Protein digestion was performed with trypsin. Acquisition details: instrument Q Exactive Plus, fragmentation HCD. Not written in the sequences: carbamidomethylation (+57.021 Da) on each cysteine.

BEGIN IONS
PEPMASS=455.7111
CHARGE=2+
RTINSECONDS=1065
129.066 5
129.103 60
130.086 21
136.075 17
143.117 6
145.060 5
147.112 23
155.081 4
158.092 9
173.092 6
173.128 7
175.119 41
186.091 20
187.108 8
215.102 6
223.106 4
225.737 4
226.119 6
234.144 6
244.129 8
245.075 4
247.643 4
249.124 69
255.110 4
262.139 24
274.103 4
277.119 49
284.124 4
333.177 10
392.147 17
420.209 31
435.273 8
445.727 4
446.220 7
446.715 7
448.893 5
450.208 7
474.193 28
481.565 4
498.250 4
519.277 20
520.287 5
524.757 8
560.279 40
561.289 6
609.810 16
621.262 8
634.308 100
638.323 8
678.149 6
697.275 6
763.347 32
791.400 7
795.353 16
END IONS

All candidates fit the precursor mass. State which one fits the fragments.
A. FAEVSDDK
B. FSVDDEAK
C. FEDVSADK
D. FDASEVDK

C (FEDVSADK). b and y ion matches: 3 for A, 2 for B, 9 for C and 3 for D.

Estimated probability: 0.99
Ions assigned: 129.103 -> y1-H2O, 130.086 -> y1-NH3, 147.112 -> y1, 187.108 -> int. VS, 215.102 -> int. DV, 244.129 -> y2-H2O, 245.075 -> int. ED, 249.124 -> a2, 262.139 -> y2, 274.103 -> int. SAD, 277.119 -> b2, 333.177 -> y3, 392.147 -> b3, 420.209 -> y4, 519.277 -> y5, 634.308 -> y6, 763.347 -> y7